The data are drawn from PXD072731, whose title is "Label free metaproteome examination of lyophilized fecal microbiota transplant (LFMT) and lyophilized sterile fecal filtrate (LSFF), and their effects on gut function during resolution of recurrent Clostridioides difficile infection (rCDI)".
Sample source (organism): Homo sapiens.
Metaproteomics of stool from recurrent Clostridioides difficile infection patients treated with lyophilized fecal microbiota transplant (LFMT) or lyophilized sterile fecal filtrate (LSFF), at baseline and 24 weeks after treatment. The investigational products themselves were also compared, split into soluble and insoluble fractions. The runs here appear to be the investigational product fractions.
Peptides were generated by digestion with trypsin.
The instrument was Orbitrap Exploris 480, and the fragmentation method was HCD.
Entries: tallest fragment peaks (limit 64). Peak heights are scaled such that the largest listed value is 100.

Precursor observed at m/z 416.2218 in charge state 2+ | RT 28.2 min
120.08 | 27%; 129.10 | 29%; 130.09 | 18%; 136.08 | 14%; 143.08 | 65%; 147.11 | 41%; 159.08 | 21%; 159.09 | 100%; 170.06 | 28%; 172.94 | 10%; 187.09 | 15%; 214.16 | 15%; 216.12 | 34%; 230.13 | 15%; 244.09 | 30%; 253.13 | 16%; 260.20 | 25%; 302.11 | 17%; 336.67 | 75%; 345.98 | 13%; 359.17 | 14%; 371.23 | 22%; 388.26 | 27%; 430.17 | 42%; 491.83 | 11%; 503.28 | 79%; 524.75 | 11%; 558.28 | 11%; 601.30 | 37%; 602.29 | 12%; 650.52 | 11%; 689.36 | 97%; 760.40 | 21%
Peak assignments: 147.11: y1 +K | 260.20: y2 +L | 388.26: y3 +Q | 503.28: y4 +D | 689.36: y5 +W | 760.40: y6 +A | 143.08: b2 +AA | 129.10: y1-H2O | 130.09: y1-NH3 | 371.23: y3-NH3 | 336.67: y5-NH3++ | 244.09: internal-DQ | 302.11: internal-WD | 430.17: internal-WDQ | 159.09: Imm-W
Sequences that fit:
1. AAWDQLK (0.99)
Calculated mass: 830.4287 Da
Backbone bonds with an ion: 6 of 6
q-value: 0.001
Species: Homo sapiens
Measured neutral mass: 830.429 Da
Cleavage: one end was not made by the enzyme
Residues the ladder does not order: none